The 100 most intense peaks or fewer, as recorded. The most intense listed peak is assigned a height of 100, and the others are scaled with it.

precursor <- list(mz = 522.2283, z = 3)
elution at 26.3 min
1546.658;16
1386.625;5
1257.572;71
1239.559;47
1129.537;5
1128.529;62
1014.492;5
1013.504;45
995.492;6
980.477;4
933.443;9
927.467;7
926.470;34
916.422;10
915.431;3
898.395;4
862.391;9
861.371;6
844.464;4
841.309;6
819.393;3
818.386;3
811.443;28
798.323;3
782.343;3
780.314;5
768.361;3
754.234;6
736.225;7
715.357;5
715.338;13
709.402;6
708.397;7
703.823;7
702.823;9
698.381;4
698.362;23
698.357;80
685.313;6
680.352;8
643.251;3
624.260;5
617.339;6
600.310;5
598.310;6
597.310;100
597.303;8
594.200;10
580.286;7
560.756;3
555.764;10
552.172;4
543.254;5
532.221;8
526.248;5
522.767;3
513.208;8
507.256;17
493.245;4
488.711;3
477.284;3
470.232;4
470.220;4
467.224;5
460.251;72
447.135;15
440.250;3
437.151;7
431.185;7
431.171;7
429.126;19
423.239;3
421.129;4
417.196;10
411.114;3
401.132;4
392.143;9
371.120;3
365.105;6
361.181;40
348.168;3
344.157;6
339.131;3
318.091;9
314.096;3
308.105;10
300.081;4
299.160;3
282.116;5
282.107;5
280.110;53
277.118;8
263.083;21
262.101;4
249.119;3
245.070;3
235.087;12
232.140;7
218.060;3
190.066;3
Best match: C[+57.0215]FEDSDITHVEGR
ID confidence: 99%
PTMs: carbamidomethylation on C1
Formula: C64H97N19O25S
Precursor mass error: +0.4 ppm
Explained intensity: 68%
Bond coverage: 11 of 12
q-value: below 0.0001
Protein match: Ribosome-binding ATPase YchF (ychF, A0A0H3C709)
Assignments: 232.140 = y2 +GR | 361.181 = y3 +E | 460.251 = y4 +V | 597.310 = y5 +H | 299.160 = y5²⁺ | 698.357 = y6 +T | 811.443 = y7 +I | 926.470 = y8 +D | 1013.504 = y9 +S | 507.256 = y9²⁺ | 1128.529 = y10 +D | 1257.572 = y11 +E | 702.823 = y12²⁺ +F | 308.105 = b2 +C[+57.0215]F | 437.151 = b3 +E | 552.172 = b4 +D | 754.234 = b6 +SD | 344.157 = y3-NH3 | 580.286 = y5-NH3 | 680.352 = y6-H2O | 995.492 = y9-H2O | 555.764 = y10-H2O²⁺ | 1239.559 = y11-H2O | 1386.625 = y12-H2O | 736.225 = b6-H2O | 280.110 = a2 | 277.118 = int FE | 300.081 = int DSD-H2O | 318.091 = int DSD | 392.143 = int FED | 417.196 = int SDIT | 447.135 = int EDSD | 467.224 = int DITH | 598.310 = y5 13C | 927.467 = y8 13C | 1129.537 = y10 13C

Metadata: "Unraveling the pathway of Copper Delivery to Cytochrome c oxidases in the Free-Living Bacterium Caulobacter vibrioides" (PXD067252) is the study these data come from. Species: Caulobacter vibrioides NA1000. Sample details: strain: NA1000; material: whole cells. The digest was prepared with trypsin. The spectra were recorded on timsTOF Pro.